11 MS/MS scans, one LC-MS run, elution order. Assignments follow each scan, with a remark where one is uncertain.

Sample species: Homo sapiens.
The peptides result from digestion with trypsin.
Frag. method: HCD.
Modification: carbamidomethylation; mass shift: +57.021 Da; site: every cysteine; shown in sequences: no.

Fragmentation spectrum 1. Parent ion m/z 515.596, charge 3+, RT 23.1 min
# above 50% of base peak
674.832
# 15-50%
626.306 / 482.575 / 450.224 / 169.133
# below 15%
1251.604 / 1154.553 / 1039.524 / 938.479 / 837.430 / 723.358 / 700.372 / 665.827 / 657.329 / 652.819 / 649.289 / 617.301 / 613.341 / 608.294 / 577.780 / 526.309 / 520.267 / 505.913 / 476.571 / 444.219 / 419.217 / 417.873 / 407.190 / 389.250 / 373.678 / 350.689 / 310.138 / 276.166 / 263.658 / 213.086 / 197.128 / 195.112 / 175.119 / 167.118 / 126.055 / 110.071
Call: VPPPDTTHSSHITR (99%)
Residues the ladder does not order: none
Peak identities:
ion	m/z
y12++	674.832
y11++	626.306
y13+++	482.575
y12+++	450.224
a2	169.133
b2	197.128
y6	700.372
y12-H2O++	665.827
y13++	723.358
y11-H2O++	617.301
y7	837.430
y10++	577.780
y5	613.341
y9++	520.267
y11+++	417.873
y11	1251.604
y9	1039.524
y1	175.119
y7++	419.217
y4	526.309
y8	938.479
PP internal	195.112
y10	1154.553
imm(H)	110.071
y3	389.250
PPD internal	310.138
y2	276.166
y6++	350.689
PP-CO internal	167.118
y4++	263.658
PPDTTH internal	649.289
PD internal	213.086
PPPD internal	407.190

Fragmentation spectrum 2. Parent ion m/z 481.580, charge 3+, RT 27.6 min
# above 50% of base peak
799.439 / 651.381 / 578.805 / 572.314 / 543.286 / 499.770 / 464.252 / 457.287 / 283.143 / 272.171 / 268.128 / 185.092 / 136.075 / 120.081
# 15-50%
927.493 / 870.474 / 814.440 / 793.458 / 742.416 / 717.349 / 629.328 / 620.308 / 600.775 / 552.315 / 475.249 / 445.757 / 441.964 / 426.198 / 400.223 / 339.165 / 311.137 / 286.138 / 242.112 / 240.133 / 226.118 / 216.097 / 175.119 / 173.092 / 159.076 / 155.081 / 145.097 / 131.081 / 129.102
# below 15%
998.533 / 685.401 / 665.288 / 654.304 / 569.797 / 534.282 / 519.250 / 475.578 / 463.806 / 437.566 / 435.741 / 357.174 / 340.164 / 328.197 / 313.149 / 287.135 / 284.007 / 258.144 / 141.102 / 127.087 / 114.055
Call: (+43.01)-AATASAGAGGIDGKPR (99%)
Residues the ladder does not order: A1-A2, G13-K14
Peak identities:
ion	m/z
y10++	464.252
y8	799.439
y5	572.314
y12++	543.286
y4	457.287
y11++	499.770
y13++	578.805
y2	272.171
y10	927.493
AT-CO internal	145.097
y8++	400.223
y7	742.416
GID internal	286.138
AT internal	173.092
AT-H2O internal	155.081
y14++	629.328
SAG internal	216.097
AS internal	159.076
y9	870.474
AS-CO internal	131.081
y1	175.119
y9++	435.741
y6	685.401
y11	998.533
y13-H2O++	569.797
precursor-H2O+++	475.578
b4-H2O	340.164
b3	287.135
y12-H2O++	534.282

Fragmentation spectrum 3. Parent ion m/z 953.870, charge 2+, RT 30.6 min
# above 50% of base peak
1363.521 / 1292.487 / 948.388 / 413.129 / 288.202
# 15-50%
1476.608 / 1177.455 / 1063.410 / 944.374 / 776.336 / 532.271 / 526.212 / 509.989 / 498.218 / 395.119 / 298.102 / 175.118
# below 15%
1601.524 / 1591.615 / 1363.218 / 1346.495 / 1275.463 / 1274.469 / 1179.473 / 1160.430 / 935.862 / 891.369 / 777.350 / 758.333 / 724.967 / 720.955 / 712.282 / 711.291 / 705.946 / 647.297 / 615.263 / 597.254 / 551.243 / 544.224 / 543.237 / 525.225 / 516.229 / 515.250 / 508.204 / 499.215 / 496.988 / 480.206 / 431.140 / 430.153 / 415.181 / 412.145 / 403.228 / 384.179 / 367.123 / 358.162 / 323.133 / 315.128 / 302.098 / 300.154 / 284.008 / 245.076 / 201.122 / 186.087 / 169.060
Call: QGEDLADNDGDEDEDIR isolated at M+1 (90%)
Residues the ladder does not order: Q1-G2
Peak identities:
ion	m/z
b4-NH3	413.129
y2	288.202
y12	1363.521
y11	1292.487
y8	948.388
b5-NH3	526.212
precursor-H2O++	944.374
y10	1177.455
y9	1063.410
y4	532.271
y6	776.336
b3-NH3	298.102
y1	175.118
y13	1476.608
b4	430.153
y5	647.297
b4-H2O	412.145
b6-NH3	597.254
y3	403.228
y11-NH3	1275.463
y14	1591.615
y7	891.369
b3	315.128
GED internal	302.098
b7-H2O	711.291
ED internal	245.076
y12-NH3	1346.495
b15-NH3	1601.524
GEDL internal	415.181
b5	543.237
b5-H2O	525.225
y6-H2O	758.333
y10-NH3	1160.430
b7-NH3	712.282
b2-NH3	169.060
y4-NH3	515.250
EDL internal	358.162
DLA internal	300.154
b2	186.087
y11-H2O	1274.469

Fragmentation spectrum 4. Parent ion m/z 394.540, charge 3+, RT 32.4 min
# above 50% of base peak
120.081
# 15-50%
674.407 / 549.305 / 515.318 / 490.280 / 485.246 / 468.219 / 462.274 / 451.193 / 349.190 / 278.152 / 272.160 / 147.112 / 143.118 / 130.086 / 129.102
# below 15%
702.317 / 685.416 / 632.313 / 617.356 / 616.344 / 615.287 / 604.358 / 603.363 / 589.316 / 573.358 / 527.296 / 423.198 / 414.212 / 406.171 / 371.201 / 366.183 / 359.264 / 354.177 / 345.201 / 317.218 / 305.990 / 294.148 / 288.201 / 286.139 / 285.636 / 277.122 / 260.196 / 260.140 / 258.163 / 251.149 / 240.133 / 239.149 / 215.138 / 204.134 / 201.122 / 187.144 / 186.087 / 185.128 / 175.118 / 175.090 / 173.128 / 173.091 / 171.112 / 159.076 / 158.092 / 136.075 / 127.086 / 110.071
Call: KQNNFSLAMK isolated at M+1 (90%)
Residues the ladder does not order: K1-N3
Peak identities:
ion	m/z
b2-H2O++	120.081
y5	549.305
y1	147.112
b4-NH3	468.219
y3	349.190
y1-H2O	129.102
y2	278.152
b4	485.246
y4	462.274
SLA internal	272.160
y1-NH3	130.086
SL internal	201.122
SL-CO internal	173.128
b3-NH3	354.177
b2-NH3	240.133
y2-H2O	260.140
b3	371.201
b5-NH3	615.287
LA internal	185.128
b6-NH3	702.317
b2-H2O	239.149
b5	632.313

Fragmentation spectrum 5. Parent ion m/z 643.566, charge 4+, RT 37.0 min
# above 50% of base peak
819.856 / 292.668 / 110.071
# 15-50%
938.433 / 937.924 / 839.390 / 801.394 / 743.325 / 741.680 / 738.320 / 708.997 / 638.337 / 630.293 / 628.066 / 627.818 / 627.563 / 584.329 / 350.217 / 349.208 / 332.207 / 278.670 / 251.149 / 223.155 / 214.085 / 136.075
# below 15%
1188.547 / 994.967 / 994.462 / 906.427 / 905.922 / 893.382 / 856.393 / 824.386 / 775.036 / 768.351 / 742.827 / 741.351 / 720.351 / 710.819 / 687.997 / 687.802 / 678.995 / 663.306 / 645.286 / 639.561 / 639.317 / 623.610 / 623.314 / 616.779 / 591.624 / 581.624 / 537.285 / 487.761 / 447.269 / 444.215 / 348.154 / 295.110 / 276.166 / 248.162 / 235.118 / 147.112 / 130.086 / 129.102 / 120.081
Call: HLVPHLYNLHDM(+15.99)FHYTSTTTK (99%)
Residues the ladder does not order: H1-L2, H10-D11, M12-H14, S17-T18
Peak identities:
ion	m/z
imm(H)	110.071
b5++	292.668
b2	251.149
y15++ 13C	938.433
precursor-CH4SO++++ 13C	627.818
precursor-CH4SO++++ 13C2	628.066
b3-H2O	332.207
a2	223.155
b5	584.329
y3	349.208
b18+++	741.680
b3	350.217
precursor-CH4SO++++	627.563
y7	801.394
y15++	937.924
y6	638.337
y17+++	708.997
y12++ 13C	743.325
imm(Y)	136.075
precursor-NH3++++	639.317
imm(F)	120.081
y18+++	741.351
y16++ 13C	994.967
b8++	487.761
PH internal	235.118
y12++	742.827
y16+++	663.306
y1	147.112
y14-CH4SO++	824.386
M(+15.99)F internal	295.110
y15-CH4SO++ 13C	906.427
y1-H2O	129.102
b4	447.269
y14++	856.393
y16++	994.462
y5	537.285
b16+++	678.995
y1-NH3	130.086
y15-CH4SO++	905.922
y2	248.162
y10++	616.779

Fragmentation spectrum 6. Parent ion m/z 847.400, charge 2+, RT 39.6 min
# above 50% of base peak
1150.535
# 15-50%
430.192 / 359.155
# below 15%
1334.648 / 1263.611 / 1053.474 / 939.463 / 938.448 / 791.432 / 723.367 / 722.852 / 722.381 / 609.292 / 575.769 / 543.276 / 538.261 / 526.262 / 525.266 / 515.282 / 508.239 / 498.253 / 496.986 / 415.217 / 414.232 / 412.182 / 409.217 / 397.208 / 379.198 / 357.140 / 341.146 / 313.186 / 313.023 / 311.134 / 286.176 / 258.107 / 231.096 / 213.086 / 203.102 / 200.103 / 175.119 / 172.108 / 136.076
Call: TEQALPDSELAEYAR isolated at M+1 (90%)
Residues the ladder does not order: T1-E2, S8-E9, Y13-A14
Peak identities:
ion	m/z
y10	1150.535
b4	430.192
b3	359.155
y8	938.448
b5-H2O	525.266
y11	1263.611
b2	231.096
b5	543.276
y12	1334.648
QAL internal	313.186
QA internal	200.103
a5	515.282
b4-H2O	412.182
y3	409.217
ALPD internal	397.208
y10++	575.769
y6	722.381
a2	203.102
y9	1053.474
b3-H2O	341.146
y1	175.119
b2-H2O	213.086
y5	609.292
y13-H2O++	722.852
QA-CO internal	172.108
y4	538.261
EQ internal	258.107
imm(Y)	136.076

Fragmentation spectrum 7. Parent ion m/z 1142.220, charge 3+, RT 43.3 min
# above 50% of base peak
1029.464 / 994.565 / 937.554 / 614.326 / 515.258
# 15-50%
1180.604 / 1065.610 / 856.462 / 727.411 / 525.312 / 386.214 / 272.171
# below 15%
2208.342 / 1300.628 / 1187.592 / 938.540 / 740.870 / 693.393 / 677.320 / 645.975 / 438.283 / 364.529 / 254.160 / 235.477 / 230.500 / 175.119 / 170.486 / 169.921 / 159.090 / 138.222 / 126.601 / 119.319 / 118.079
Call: RPAISPAYSNENAQGSWNGDQDAGPLLVENPR isolated at M+1 (75%); else RPAISPAYSNENAQGSWN(+0.98)GDQDAGPLLVENPR (10%)
Peak identities for the leading candidate:
ion	m/z
y5	614.326
y9	994.565
y8	937.554
y4	515.258
y2	272.171
y3	386.214
y6	727.411
b5	525.312
b8	856.462
y10	1065.610
b12	1300.628
b4	438.283
b7	693.393
b2	254.160
b13-H2O++	677.320
y14++	740.870
y1	175.119
imm(W)	159.090

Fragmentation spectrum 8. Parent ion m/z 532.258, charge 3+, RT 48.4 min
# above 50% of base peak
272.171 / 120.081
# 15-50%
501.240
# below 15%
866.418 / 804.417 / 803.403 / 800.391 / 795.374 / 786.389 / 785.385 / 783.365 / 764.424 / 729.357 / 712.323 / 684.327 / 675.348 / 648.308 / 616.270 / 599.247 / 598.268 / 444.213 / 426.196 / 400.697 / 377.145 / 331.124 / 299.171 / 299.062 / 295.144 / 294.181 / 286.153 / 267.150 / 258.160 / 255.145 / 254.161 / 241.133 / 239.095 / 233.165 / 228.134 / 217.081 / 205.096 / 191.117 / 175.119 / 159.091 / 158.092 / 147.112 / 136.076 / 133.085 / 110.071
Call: WVSENIAFFGGDPR (99%)
Residues the ladder does not order: W1-V2, S3-N5, G10-D12
Peak identities:
ion	m/z
y2	272.171
imm(F)	120.081
y5	501.240
y6	648.308
y7	795.374
y1	175.119
b6	729.357
b5	616.270
SEN internal	331.124
FF-CO internal	267.150
FGGD internal	377.145
a2	258.160
y2-NH3	255.145
y8	866.418
b7	800.391
imm(W)	159.091
b6-NH3	712.323
b2	286.153
b5-NH3	599.247
b7-NH3	783.365
SE internal	217.081
y2-H2O	254.161
NI internal	228.134
FF internal	295.144
FG internal	205.096
NIA internal	299.171
y1-NH3	158.092

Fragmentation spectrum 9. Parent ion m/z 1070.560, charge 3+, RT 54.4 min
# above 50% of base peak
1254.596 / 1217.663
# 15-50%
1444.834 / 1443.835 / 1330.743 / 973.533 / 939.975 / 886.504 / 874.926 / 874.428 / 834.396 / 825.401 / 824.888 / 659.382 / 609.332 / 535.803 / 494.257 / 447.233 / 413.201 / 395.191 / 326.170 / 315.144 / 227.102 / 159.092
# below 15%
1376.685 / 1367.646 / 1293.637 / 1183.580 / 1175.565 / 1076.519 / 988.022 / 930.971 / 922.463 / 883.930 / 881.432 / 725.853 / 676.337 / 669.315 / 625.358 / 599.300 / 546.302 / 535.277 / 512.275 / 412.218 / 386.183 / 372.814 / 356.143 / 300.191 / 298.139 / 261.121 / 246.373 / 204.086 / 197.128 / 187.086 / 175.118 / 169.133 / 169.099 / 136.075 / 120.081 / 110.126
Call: TSESVLSVEHGQPVESVLLFPSGGLLVSAGGR isolated at M+1 (90%)
Residues the ladder does not order: T1-Q12, E15-V17, G23-L25, S28-G31
Peak identities:
ion	m/z
y13	1217.663
b12	1254.596
y12++	535.803
b16-H2O++	824.888
PVE internal	326.170
b17-NH3++	874.926
y14	1330.743
y13++	609.332
b17-H2O++	874.428
b18++	939.975
y11	973.533
y5	447.233
PVES internal	413.201
y7	659.382
y10	886.504
b16-NH3++	825.401
y15	1443.835
y15 13C	1444.834
PVESVL internal	625.358
b18-H2O++	930.971
b6-H2O	599.300
y6	546.302
PV internal	197.128
PVESV internal	512.275
b14++	725.853
y1	175.118
b19-NH3++	988.022
PV-CO internal	169.133
PSGGL internal	412.218
SVL internal	300.191
b13++	676.337
imm(F)	120.081

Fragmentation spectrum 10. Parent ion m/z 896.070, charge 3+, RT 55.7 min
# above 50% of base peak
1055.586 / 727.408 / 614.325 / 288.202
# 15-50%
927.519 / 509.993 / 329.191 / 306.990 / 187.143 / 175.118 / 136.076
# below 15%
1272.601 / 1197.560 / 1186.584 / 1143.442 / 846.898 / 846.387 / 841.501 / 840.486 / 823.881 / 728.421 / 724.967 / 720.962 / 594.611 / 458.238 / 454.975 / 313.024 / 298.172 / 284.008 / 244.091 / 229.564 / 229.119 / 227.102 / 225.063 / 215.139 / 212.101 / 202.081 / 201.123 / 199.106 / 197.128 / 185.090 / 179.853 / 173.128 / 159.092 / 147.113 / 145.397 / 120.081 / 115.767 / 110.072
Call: EEDYYNDDVLDQMGASILGVEGPR isolated at M+1 (90%)
Residues the ladder does not order: E1-M13, G14-A15, G19-V20, G22-P23
Peak identities:
ion	m/z
y6	614.325
y7	727.408
y11	1055.586
y9	927.519
y3	329.191
imm(Y)	136.076
y1	175.118
y8	840.486
DQ internal	244.091
SI-CO internal	173.128
y4	458.238
SI internal	201.123
LD internal	229.119

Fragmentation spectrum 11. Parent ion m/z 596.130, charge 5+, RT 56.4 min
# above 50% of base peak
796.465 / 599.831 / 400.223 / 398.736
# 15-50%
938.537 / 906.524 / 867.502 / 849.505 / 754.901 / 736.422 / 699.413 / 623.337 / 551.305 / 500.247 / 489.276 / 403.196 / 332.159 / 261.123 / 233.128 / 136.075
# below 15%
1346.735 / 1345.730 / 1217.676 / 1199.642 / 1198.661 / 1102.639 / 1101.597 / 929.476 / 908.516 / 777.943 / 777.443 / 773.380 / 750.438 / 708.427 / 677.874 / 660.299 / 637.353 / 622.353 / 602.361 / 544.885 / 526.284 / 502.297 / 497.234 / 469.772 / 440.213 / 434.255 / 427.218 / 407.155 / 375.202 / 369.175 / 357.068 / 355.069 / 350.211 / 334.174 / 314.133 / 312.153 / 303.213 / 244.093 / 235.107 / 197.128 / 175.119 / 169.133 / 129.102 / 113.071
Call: VPLPSEILGPVDQYLGVPYAAPPIGEKR isolated at M+1 (90%)
Residues the ladder does not order: V1-P2, L3-E6, P10-V11, Y14-L15, G16-V17, G25-E26
Peak identities:
ion	m/z
y7	796.465
y7++	398.736
y11+++	400.223
y11++	599.831
b7	736.422
PYA internal	332.159
PYAA internal	403.196
PY-CO internal	233.128
imm(Y)	136.075
y9	938.537
b9	906.524
PY internal	261.123
b8	849.505
y6	699.413
y4	489.276
y8	867.502
b6	623.337
y10++	551.305
PYAAP internal	500.247
b11	1102.639
y9++	469.772
DQ internal	244.093
b13 13C	1346.735
y2	303.213
GPVD internal	369.175
b13	1345.730
y8++	434.255
a2	169.133
PLPSEI internal	637.353
y11	1198.661
PVD internal	312.153
LPSE internal	427.218
y6++	350.211
y5	602.361
a7	708.427
PVDQ internal	440.213
y10	1101.597
y1	175.119
b12	1217.676
PPIGEK internal	622.353
y13++	677.874
b2	197.128
DQY internal	407.155
YA internal	235.107
PSE internal	314.133
YLG internal	334.174